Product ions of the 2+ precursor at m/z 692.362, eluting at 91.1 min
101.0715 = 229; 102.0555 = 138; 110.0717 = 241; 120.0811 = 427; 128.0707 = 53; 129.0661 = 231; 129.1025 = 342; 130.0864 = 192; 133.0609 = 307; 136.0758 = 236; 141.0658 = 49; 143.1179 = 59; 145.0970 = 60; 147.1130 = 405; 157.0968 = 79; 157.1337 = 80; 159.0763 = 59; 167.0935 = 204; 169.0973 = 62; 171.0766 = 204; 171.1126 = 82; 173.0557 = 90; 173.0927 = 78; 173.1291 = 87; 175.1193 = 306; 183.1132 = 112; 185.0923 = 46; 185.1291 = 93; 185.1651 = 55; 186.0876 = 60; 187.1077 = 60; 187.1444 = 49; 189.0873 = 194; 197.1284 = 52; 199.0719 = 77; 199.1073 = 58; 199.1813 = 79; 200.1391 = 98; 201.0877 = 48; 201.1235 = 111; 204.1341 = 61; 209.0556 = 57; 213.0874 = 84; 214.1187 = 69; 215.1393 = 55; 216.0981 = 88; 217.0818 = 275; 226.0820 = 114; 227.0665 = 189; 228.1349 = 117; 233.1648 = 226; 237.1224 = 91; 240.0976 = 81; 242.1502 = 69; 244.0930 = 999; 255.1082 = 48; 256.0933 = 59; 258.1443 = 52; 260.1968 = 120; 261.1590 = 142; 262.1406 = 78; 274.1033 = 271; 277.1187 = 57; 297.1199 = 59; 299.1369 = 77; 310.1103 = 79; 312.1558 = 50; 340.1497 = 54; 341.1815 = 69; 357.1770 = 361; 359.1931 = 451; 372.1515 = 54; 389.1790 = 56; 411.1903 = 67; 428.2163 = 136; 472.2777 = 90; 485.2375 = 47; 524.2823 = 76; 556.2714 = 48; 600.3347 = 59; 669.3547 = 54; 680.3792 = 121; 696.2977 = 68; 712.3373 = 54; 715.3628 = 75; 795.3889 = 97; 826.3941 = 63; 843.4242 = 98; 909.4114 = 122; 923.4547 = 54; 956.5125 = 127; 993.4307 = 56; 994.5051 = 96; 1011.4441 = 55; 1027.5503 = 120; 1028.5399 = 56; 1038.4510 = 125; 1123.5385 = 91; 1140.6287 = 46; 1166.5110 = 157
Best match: DQLALQDQLPDK
Assignment confidence: very high
Molecular formula: C59H98N16O22
Bond coverage: 10 of 11
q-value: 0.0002
Species: Caenorhabditis elegans
Peak labels:
immonium Q: 101.07
y1-H2O: 129.10
y1-NH3: 130.09
y1: 147.11
a2: 216.10
b2-H2O: 226.08
b2-NH3: 227.07
b2: 244.09
y2: 262.14
b3-NH3: 340.15
y3-H2O: 341.18
b3: 357.18
y3: 359.19
internal-QDQ: 372.15
b4-NH3: 411.19
b4: 428.22
y4: 472.28
internal-LQDQ: 485.24
y5: 600.33
b6: 669.35
y6: 715.36
y7-NH3: 826.39
y7: 843.42
y8: 956.51
y9: 1027.55
y10: 1140.63

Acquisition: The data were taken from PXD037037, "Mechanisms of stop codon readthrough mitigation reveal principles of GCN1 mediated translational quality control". Species in the dataset: Caenorhabditis elegans and Homo sapiens. enzyme=trypsin. Which instrument and fragmentation? Q Exactive HF and HCD.